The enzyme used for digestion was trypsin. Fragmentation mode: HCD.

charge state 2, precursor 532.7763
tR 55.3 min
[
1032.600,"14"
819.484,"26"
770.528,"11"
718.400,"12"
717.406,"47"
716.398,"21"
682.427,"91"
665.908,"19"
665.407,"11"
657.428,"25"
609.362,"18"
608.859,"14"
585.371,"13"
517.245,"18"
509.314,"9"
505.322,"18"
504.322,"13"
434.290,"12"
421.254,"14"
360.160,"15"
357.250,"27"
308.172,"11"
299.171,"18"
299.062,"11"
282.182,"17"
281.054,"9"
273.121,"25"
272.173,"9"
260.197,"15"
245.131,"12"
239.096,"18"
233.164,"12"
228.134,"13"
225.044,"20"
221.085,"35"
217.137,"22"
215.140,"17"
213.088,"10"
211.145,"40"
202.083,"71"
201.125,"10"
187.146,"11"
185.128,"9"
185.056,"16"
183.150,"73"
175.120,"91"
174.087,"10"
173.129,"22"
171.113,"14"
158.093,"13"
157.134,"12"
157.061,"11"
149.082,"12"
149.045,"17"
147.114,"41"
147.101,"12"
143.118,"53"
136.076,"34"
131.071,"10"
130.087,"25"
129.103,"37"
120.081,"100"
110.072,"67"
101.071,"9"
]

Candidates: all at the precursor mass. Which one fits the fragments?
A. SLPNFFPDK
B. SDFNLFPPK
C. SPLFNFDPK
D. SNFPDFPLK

Candidate D: SNFPDFPLK. In terms of matched b and y ions, the counts are 2 for A, 1 for B, 1 for C and 6 for D.

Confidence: high
Annotated peaks: [(120.081, "Imm-F"), (129.103, "y(1)-H2O"), (130.087, "y(1)-NH3"), (147.114, "y(1)"), (174.087, "a(2)"), (185.056, "b(2)-NH3"), (202.083, "b(2)"), (260.197, "y(2)"), (357.250, "y(3)"), (504.322, "y(4)"), (716.398, "y(6)")]